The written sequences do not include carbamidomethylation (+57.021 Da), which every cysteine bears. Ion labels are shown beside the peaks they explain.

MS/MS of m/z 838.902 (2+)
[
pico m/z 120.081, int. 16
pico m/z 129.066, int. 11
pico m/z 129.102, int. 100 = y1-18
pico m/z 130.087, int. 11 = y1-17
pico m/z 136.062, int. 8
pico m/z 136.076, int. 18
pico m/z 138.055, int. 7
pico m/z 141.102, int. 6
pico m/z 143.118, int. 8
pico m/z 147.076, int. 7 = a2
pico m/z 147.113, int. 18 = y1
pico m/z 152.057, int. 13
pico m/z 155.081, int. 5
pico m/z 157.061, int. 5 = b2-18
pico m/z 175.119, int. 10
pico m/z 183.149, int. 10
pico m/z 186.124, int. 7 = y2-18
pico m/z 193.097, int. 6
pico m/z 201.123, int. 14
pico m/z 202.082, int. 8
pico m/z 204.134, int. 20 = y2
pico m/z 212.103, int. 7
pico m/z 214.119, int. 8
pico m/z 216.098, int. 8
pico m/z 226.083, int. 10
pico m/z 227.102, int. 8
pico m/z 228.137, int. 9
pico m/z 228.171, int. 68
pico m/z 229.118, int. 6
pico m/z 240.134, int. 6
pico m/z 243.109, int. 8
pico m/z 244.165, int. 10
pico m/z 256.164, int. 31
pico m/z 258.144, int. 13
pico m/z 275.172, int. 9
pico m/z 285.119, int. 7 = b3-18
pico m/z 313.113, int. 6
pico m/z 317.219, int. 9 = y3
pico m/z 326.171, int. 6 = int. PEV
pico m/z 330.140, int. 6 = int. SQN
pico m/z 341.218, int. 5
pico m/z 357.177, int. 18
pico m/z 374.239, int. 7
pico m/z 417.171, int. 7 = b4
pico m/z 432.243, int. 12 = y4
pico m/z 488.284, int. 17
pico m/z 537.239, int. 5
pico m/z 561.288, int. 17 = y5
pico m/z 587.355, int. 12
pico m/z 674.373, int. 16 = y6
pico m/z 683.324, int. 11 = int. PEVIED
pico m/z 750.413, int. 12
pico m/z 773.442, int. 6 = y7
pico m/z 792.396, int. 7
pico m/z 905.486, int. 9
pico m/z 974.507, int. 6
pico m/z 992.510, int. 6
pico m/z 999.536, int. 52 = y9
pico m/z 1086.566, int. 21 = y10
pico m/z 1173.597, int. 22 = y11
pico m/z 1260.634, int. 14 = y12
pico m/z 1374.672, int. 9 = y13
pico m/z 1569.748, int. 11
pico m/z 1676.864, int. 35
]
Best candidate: SSQNSSSPEVIEDIGK, probability 99%
Mods: none
Formula: C68H113N19O30
Calculated monoisotopic mass: 1675.7901 Da
Matched intensity: 43%
Bonds covered: 12 of 15
Organism: Mus musculus
Measured neutral mass: 1675.789 Da
Specificity: one end was not made by the enzyme
Residues the ladder does not order: S1-Q3, P8-E9

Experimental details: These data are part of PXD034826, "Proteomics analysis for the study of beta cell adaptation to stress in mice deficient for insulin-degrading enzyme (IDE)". The sample was prepared from Mus musculus. Islets (~100 per mouse) lysed in RIPA, ethanol-precipitated, reduced/alkylated (TCEP/CAA), trypsin digested; nanoLC on 50 cm C18 column, 180 min gradient, Q Exactive Plus, top-10 data-dependent HCD, triplicate injections. Sample details: strain: NOD; material: pancreatic islets. Proteolysis was carried out with trypsin. Note that fragments of known charge are reported as if singly charged.